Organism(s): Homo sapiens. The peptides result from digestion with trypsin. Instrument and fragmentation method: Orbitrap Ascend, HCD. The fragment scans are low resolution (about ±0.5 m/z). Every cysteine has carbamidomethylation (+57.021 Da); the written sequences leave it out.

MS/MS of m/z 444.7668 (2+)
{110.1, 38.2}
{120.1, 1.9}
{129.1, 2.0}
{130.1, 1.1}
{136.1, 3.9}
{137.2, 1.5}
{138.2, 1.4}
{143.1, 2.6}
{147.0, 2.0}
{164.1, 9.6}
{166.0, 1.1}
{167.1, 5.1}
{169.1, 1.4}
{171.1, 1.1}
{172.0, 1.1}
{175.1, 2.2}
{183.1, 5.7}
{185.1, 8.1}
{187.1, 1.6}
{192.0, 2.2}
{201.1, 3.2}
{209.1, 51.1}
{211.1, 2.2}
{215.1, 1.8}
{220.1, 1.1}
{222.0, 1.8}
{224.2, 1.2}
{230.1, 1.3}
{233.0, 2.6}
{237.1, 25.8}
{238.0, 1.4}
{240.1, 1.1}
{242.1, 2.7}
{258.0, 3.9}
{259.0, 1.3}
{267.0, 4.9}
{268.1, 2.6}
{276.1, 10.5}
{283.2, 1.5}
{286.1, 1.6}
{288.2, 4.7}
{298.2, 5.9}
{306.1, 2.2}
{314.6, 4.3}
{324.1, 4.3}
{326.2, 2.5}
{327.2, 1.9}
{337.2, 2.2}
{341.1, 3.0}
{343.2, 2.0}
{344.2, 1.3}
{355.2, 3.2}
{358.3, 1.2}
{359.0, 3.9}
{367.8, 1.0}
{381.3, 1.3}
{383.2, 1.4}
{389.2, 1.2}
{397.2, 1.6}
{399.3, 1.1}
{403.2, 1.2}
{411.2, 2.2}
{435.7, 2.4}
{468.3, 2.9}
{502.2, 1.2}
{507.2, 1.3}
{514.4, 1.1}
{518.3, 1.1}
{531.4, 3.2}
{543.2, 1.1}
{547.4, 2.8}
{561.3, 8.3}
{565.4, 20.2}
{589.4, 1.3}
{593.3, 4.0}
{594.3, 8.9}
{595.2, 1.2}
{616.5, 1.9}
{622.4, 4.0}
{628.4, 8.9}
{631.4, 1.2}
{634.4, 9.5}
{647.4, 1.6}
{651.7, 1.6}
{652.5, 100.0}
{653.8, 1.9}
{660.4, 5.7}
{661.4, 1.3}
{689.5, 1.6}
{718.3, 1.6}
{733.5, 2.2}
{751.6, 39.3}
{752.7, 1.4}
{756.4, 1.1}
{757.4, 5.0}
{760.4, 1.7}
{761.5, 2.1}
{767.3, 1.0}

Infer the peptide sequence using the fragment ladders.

Precursor m/z 444.7668 at 2+ works out to 887.519 Da neutral mass.

y series, read from the C-terminus, starting from water plus a proton (19.018):
y? 185.1: +166.1 = a stretch that the mass alone does not identify
y? 242.1: +57.0 = G
y? 355.2: +113.1 = L/I
y? 468.3: +113.1 = L/I
y? 565.4: +97.1 = P
y? 652.5: +87.1 = S
y? 751.6: +99.1 = V
Last y ion to MH+: 136.9 = H

From the N-terminus, the b series, with one proton (1.007) as its origin:
b2 237.1: +236.1 = possibly H + V (order not shown)
b3 324.1: +87.0 = S

Together the steps give HVSPLLG<gap 166.1>, with each open stretch written as its mass. L = Leu or Ile.

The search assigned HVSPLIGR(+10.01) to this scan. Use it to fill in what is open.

166.1 Da is R(+10.01), whose residues add up to 166.109.
The whole peptide comes to 887.522 Da, against 887.519 measured.

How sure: 0.99
Identified fragments: 185.1 y1, 209.1 a2, 237.1 b2, 242.1 y2, 324.1 b3, 337.2 y3-H2O, 355.2 y3, 468.3 y4, 547.4 y5-H2O, 565.4 y5, 634.4 y6-H2O, 652.5 y6, 733.5 y7-H2O, 751.6 y7, 752.7 y7 M+1